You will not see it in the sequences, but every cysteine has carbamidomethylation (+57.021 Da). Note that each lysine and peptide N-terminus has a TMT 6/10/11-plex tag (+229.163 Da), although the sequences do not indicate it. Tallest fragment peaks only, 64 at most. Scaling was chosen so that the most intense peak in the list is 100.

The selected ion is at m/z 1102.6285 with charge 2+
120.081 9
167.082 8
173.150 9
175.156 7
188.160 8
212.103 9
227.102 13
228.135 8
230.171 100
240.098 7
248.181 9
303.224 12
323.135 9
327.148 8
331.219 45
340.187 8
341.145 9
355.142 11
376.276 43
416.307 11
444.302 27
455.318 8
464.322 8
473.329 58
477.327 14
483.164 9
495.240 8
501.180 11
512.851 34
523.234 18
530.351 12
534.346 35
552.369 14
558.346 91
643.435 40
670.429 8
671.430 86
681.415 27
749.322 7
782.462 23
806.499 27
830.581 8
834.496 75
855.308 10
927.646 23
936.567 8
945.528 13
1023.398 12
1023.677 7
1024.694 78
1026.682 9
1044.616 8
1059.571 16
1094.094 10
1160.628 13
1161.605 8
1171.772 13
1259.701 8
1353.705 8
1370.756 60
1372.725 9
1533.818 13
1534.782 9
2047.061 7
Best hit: TINLYPLTNYTFGTK
Probability correct: 0.99
Calculated monoisotopic mass: 2203.2295 Da
Mass error: +5.9 ppm
Matched intensity: 60%
Bond coverage: 13 of 14
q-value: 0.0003
Protein match: Cleavage and polyadenylation specificity factor subunit 5 (NUDT21, O43809)
Protein's organism: Homo sapiens
Order not fixed by the main ion series: P6-L7
Ion assignments:
230.171	whole tag
558.346	b3
671.430	b4
834.496	b5
1370.756	y10
331.219	b1
376.276	y1
643.435	a4
534.346	y3
681.415	y4
444.302	b2
806.499	a5
782.462	y5
1059.571	y7
477.327	y2
1533.818	y11
945.528	y6
1160.628	y8
303.224	a1
530.351	a3
416.307	a2
120.081	imm. F
228.135	int IN

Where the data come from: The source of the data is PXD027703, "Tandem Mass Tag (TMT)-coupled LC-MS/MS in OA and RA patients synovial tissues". Origin (species): Homo sapiens. Experimental condition: run type: fraction series; material: synovial tissue; mixed groups: rheumatoid arthritis pools and osteoarthritis pools; extract: high pH reversed-phase peptide fraction. Proteins were digested with trypsin. The instrument in this experiment was Q Exactive; ions were fragmented by HCD.